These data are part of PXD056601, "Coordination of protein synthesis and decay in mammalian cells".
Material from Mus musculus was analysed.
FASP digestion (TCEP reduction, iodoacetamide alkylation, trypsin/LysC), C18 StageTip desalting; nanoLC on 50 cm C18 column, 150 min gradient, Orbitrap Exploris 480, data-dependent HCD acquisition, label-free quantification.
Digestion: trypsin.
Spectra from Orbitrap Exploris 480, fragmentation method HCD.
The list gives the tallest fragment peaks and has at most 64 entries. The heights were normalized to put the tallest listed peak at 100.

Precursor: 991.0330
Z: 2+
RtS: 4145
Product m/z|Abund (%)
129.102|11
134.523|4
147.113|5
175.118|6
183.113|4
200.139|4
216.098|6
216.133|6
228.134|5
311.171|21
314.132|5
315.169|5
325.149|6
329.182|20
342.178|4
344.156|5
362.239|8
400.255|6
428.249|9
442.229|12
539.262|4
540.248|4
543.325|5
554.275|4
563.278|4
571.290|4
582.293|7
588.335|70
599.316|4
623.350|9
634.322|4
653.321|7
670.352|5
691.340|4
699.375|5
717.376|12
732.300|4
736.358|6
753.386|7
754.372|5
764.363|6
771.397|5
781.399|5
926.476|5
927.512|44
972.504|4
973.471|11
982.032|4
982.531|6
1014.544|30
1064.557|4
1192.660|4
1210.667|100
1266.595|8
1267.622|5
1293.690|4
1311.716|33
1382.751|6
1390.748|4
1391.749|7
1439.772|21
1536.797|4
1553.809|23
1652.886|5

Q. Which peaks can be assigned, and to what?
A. 147.113 -> y1 +K | 362.239 -> y3 +SK | 588.335 -> y5 +PE | 717.376 -> y6 +E | 927.512 -> y8 +PI | 1014.544 -> y9 +S | 1210.667 -> y11 +PV | 1311.716 -> y12 +T | 1382.751 -> y13 +A | 1439.772 -> y14 +G | 1553.809 -> y15 +N | 1652.886 -> y16 +V | 329.182 -> b3 +LSQ | 428.249 -> b4 +V | 599.316 -> b6 +NG | 670.352 -> b7 +A | 771.397 -> b8 +T | 129.102 -> y1-H2O | 1192.660 -> y11-H2O | 1536.797 -> y15-NH3 | 183.113 -> b2-H2O | 311.171 -> b3-H2O | 582.293 -> b6-NH3 | 653.321 -> b7-NH3 | 753.386 -> b8-H2O | 754.372 -> b8-NH3 | 400.255 -> a4 | 982.032 -> precursor-H2O++ | 200.139 -> QV-CO internal | 216.098 -> SQ internal | 216.133 -> SK internal | 228.134 -> QV internal | 314.132 -> PES internal | 342.178 -> QVN internal | 344.156 -> NGAT internal | 442.229 -> PESK internal | 982.531 -> precursor-H2O++ iso1

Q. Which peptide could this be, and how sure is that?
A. LSQVNGATPVSPIEPESKK (99%)

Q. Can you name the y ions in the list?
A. y1, y3, y5, y6, y8, y9, y11, y12, y13, y14, y15 and y16.

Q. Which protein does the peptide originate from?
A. Myb-binding protein 1A (Mybbp1a, Q7TPV4), residues 1270 to 1288.

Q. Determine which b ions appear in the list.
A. b3, b4, b6, b7 and b8.